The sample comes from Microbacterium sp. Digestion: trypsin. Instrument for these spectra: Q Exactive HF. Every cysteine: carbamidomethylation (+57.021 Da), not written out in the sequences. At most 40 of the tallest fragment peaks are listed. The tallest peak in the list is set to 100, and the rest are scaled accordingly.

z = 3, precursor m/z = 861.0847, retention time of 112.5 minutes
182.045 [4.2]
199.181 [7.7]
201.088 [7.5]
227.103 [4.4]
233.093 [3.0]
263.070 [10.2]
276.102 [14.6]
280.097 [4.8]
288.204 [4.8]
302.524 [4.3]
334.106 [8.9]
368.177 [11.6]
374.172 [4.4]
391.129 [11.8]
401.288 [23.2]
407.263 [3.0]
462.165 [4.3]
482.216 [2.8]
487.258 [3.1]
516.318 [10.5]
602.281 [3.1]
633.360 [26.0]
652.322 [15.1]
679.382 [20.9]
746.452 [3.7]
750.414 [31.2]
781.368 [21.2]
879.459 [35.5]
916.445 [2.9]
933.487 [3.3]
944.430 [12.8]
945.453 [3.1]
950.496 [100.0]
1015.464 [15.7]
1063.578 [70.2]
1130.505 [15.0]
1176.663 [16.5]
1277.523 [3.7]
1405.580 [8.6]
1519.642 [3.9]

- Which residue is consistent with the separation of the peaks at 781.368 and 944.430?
  It works out to 163.062, which fits tyrosine (Y) (residue mass 163.063).

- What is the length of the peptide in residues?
  22 residues long.

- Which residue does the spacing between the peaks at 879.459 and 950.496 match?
  They sit 71.037 apart, and that matches alanine (A) (residue mass 71.037).

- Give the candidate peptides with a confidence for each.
  MVHNGIEYADM[Oxidation]QLIAEAYDLIR, 99%

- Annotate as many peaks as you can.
  950.496 y8, 1063.578 y9, 879.459 y7, 750.414 y6, 401.288 y3, 781.368 b7, 679.382 y5, 1176.663 y10, 1015.464 b9, 652.322 b6, 1130.505 b10, 276.102 int M[Oxidation]Q, 944.430 b8, 391.129 int DM[Oxidation]Q, 368.177 b3, 516.318 y4, 263.070 int DM[Oxidation], 334.106 int ADM[Oxidation], 1405.580 b12, 201.088 int AE, 288.204 y2, 462.165 int ADM[Oxidation]Q, 1277.523 b11, 482.216 b4

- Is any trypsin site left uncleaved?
  No missed sites.

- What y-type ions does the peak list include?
  y2, y3, y4, y5, y6, y7, y8, y9 and y10.